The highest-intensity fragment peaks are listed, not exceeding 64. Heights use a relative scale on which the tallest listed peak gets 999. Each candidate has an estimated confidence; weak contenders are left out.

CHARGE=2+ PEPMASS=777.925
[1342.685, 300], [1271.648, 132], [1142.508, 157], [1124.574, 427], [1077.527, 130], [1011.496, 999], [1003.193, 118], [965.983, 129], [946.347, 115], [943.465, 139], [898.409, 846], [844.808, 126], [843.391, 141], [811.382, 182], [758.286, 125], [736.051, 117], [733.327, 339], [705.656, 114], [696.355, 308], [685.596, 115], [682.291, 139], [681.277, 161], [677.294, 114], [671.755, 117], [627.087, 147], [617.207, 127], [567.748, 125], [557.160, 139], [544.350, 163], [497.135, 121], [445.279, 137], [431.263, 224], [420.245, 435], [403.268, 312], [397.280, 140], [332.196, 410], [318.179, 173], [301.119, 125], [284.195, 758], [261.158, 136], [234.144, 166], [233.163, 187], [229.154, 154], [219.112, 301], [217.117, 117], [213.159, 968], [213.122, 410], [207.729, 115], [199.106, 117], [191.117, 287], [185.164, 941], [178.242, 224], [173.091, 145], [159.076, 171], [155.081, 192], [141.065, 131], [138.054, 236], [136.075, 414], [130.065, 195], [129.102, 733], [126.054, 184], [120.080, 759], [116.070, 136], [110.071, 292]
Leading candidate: LVAFIISDFESVSK, 99%
Chemical formula: C73H115N15O22; Intensity explained: 62%; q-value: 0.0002; Neutral mass: 1553.835 Da
Annotation: 1011.496: y9, 213.159: b2, 185.164: a2, 898.409: y8, 120.080: immonium F, 284.195: b3, 129.102: y1-H2O, 420.245: y4, 1124.574: y10, 332.196: internal AFI, 403.268: a4, 696.355: y6, 219.112: internal AF, 1342.685: y12, 191.117: internal AF-CO, 431.263: b4, 233.163: internal FI-CO, 811.382: y7, 318.179: internal VAF, 234.144: y2, 544.350: b5, 445.279: internal AFII, 261.158: internal FI, 1271.648: y11, 217.117: y2-NH3

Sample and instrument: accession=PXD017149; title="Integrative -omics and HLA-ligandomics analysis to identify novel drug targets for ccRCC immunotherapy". Sample source (organism): Homo sapiens. Undigested sample; no protease applied. The instrument was LTQ Orbitrap, and the fragmentation method was HCD.